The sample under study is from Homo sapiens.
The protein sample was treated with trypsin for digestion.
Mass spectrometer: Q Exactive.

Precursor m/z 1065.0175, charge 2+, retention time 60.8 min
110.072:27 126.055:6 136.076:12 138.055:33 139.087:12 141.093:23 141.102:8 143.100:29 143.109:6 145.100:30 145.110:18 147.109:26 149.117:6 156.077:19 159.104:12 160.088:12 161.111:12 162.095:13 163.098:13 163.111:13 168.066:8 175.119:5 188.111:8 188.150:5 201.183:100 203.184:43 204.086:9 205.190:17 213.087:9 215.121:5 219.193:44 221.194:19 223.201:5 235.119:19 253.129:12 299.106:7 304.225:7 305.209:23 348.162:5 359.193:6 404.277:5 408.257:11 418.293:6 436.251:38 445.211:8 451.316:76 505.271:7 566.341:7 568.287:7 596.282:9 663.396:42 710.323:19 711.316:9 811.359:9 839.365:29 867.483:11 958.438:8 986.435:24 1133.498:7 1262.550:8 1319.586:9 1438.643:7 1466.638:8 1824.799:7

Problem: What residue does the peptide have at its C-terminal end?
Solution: That is lysine (K).

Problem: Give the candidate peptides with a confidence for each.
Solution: [iTRAQ8plex]-MC[Carbamidomethyl]NEFFEGFPDK[iTRAQ8plex] 99%

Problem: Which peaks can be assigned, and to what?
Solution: 305.209: whole tag, 408.257: a1, 436.251: b1, 451.316: y1, 566.341: y2, 568.287: a2, 596.282: b2, 663.396: y3, 710.323: b3, 839.365: b4, 867.483: y5, 958.438: a5, 986.435: b5, 1133.498: b6, 1262.550: b7, 1438.643: a9, 1466.638: b9

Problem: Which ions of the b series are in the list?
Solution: b1, b2, b3, b4, b5, b6, b7 and b9.

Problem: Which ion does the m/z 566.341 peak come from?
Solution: m/z 566.341 is assigned as y2, that is, the last 2 residues (DK), charge 1+.